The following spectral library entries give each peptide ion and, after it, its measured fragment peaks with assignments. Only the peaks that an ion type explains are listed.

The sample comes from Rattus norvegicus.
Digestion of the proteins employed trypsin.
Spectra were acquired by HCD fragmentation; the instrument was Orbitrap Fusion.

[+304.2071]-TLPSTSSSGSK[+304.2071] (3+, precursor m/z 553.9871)
{145.061, 2} int SG,
{147.077, 6} int SS-CO,
{157.061, 7} int SS-H2O,
{157.098, 2} int PS-CO,
{167.082, 13} int PS-H2O,
{175.072, 2} int SS,
{185.093, 2} int PS,
{214.083, 2} int SSG-H2O,
{232.094, 2} int SSG,
{260.675, 2} y2-H2O(2+),
{289.186, 3} y3-H2O(2+),
{305.215, 8} whole tag,
{378.267, 2} a1,
{406.263, 38} b1,
{451.321, 25} y1,
{491.352, 8} a2,
{501.337, 12} b2-H2O,
{519.347, 100} b2,
{538.353, 17} y2,
{577.363, 2} y3-H2O,
{595.375, 23} y3,
{664.396, 2} y4-H2O,
{682.407, 12} y4,
{685.423, 12} b4-H2O,
{703.432, 11} b4,
{769.438, 3} y5,
{786.468, 3} b5-H2O,
{873.499, 2} b6-H2O
Assignment confidence: very strong, 99%